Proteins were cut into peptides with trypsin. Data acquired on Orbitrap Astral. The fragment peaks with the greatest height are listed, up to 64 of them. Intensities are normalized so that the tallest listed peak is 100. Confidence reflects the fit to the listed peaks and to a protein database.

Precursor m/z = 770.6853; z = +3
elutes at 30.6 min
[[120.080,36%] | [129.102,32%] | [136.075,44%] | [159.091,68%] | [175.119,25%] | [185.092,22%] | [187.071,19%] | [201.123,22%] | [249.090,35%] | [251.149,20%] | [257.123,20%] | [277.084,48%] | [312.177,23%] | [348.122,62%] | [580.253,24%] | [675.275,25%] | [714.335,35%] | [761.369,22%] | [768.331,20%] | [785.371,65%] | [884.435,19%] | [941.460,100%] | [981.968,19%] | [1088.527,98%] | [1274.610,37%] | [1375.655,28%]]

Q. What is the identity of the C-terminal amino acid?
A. Arginine, i.e. R.

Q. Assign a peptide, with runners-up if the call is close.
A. M(ox)EAAGAQLM(ox)TWFGVAC(cam)ELHR
Confidence: 0.99

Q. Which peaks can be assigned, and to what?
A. 175.119 -> y_1 | 312.177 -> y_2 | 714.335 -> y_5 | 785.371 -> y_6 | 884.435 -> y_7 | 941.460 -> y_8 | 1088.527 -> y_9 | 1274.610 -> y_10 | 1375.655 -> y_11 | 981.968 -> y_17++ | 277.084 -> b_2 | 348.122 -> b_3 | 675.275 -> b_7 | 249.090 -> a_2 | 251.149 -> internal-LH | 257.123 -> internal-GAQ | 120.080 -> imm. F | 159.091 -> imm. W

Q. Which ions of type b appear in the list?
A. b2, b3 and b7.

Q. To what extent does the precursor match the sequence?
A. The calculated m/z comes out at 770.6870, for an error of -2.2 ppm.